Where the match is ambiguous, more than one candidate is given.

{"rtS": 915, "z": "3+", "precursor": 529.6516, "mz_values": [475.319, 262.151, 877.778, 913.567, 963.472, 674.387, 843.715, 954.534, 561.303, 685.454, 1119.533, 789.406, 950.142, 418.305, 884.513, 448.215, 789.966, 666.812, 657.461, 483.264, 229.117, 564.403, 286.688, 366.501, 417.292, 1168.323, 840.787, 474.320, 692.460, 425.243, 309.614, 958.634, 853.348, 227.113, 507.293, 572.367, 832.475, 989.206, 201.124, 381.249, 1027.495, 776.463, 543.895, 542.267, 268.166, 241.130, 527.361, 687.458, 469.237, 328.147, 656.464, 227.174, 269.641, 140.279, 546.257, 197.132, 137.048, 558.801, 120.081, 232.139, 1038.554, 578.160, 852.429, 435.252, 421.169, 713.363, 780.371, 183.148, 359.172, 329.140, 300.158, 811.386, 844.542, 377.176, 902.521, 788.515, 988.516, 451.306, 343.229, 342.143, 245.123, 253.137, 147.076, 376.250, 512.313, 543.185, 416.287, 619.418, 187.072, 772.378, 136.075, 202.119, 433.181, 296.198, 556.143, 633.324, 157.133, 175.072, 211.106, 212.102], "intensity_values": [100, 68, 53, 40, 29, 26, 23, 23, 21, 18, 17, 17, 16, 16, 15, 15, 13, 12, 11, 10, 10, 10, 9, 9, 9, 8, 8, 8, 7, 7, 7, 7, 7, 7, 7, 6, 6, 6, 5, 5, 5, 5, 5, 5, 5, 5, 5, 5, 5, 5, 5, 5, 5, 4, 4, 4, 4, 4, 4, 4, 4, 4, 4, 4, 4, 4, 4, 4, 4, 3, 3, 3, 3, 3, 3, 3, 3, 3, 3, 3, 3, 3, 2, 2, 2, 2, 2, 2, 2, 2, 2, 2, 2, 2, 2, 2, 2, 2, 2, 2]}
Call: [TMTpro]-LGPLLDILADSR [0.99]
Calculated monoisotopic mass: 1585.9364 Da
Matched intensity: 41%
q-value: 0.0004
Measured neutral mass: 1585.933 Da
Fragment annotation:
* 475.319 = b2
* 262.151 = y2
* 913.567 = b6
* 674.387 = y6
* 561.303 = y5
* 685.454 = b4
* 789.406 = y7
* 418.305 = b1
* 448.215 = y4
* 657.461 = a4
* 572.367 = b3
* 381.249 = int(GPLL)
* 268.166 = int(GPL)
* 359.172 = y3-H2O
* 300.158 = int(LAD)
* 377.176 = y3
* 245.123 = y2-NH3
* 772.378 = y7-NH3

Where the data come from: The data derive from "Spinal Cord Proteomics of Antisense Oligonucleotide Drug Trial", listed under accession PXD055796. The sample under study is from Homo sapiens. The sample: run type: fraction series; material: spinal cord tissue; extract: high-pH reversed-phase peptide fraction; fraction: 23. Digestion protease: trypsin. Which instrument and fragmentation? Orbitrap Astral and HCD.